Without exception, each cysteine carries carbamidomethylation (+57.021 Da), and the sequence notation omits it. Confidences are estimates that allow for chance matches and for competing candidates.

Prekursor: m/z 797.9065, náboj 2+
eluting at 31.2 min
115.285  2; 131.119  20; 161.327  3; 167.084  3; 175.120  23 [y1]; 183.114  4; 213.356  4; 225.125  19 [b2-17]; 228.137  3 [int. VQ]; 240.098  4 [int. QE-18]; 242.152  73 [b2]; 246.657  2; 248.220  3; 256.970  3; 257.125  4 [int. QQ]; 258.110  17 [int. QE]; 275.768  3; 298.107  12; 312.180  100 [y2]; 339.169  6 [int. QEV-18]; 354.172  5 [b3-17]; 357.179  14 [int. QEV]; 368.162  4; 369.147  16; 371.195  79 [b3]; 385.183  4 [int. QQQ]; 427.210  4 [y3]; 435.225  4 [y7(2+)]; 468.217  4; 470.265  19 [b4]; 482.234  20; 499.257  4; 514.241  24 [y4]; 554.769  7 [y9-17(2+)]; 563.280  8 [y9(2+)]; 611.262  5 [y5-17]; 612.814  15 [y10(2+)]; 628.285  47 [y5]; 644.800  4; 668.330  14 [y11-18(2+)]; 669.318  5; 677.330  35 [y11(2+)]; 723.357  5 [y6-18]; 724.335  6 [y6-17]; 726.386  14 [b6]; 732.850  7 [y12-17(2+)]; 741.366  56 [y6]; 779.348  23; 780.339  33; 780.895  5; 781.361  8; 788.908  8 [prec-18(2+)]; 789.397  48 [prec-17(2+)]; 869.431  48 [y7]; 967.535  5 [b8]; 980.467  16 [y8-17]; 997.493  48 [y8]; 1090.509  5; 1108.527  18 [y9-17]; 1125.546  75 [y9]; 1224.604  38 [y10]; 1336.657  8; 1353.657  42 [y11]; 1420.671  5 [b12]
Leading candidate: LQEVQQQLNSDHR
Estimated probability: 99%
Molecular formula: C65H107N23O24; Monoisotopic mass: 1593.7859 Da; Explained intensity: 83%; Backbone bonds with an ion: 11 of 12; Source protein: Tektin-2 (TEKT2, Q9UIF3); Position in protein: 165-177; Measured neutral mass: 1593.798 Da

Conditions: The sample is from Homo sapiens. Fragmentation used: HCD.